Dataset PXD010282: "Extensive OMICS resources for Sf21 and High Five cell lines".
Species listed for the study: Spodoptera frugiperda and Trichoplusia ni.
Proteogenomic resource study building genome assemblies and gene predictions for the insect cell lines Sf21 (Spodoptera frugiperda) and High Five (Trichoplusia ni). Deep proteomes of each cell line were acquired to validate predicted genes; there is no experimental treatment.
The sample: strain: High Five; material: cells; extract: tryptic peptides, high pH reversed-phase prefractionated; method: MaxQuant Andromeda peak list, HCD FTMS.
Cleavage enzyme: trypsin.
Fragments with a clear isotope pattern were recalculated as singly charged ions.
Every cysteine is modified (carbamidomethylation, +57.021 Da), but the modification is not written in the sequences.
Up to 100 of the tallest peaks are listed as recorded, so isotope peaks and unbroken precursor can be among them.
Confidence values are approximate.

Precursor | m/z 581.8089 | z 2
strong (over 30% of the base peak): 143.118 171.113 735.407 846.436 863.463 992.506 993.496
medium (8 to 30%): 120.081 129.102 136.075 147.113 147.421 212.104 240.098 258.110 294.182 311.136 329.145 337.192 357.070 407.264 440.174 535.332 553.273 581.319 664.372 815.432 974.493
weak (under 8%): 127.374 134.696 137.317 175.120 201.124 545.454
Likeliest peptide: AVEQAEQIFK
Match probability: 99%
Chemical formula: C52H83N13O17 | Backbone bonds with an ion: 8 of 9 | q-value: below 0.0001 | Observed mass: 1161.603 Da | Order not fixed by the main ion series: A1-V2
Interpreted peaks:
147.113: y1
294.182: y2
407.264: y3
535.332: y4
664.372: y5
735.407: y6
863.463: y7
992.506: y8
171.113: b2
129.102: y1-H2O
846.436: y7-NH3
974.493: y8-H2O
143.118: a2
240.098: int EQ-H2O
258.110: int EQ
311.136: int EQA-H2O
329.145: int EQA
120.081: F immonium